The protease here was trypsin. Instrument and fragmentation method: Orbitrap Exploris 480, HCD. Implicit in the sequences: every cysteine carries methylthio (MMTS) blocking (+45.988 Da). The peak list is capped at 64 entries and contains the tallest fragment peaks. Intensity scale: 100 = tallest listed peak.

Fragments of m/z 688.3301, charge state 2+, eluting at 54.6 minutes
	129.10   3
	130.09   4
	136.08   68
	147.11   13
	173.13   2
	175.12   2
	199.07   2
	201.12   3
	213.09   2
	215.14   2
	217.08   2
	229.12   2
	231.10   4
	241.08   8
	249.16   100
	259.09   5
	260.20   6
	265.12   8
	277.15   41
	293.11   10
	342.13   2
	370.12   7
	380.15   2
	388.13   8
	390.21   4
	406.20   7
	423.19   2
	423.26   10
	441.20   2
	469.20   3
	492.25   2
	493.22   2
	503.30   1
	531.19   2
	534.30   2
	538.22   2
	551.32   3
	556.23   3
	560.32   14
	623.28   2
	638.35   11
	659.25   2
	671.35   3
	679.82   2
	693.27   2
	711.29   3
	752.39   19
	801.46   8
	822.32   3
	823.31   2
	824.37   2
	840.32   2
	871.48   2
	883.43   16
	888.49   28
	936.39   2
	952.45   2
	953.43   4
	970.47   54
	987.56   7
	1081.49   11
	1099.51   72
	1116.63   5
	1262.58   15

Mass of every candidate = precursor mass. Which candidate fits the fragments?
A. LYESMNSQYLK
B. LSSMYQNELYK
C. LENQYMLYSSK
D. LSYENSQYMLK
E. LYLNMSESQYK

Best fit: A

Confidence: 0.99
Fragment annotation:
y1-H2O 129.10
y1-NH3 130.09
imm Y 136.08
y1 147.11
ES-H2O internal 199.07
ES internal 217.08
a2 249.16
y2 260.20
YE-CO internal 265.12
b2 277.15
YE internal 293.11
YES internal 380.15
b3 406.20
y3 423.26
b4 493.22
y4-NH3 534.30
y4 551.32
y5 638.35
parent-NH3²⁺ 679.82
y6 752.39
y7 883.43
y8-H2O 952.45
y8 970.47
y9-H2O 1081.49
y9 1099.51
y10 1262.58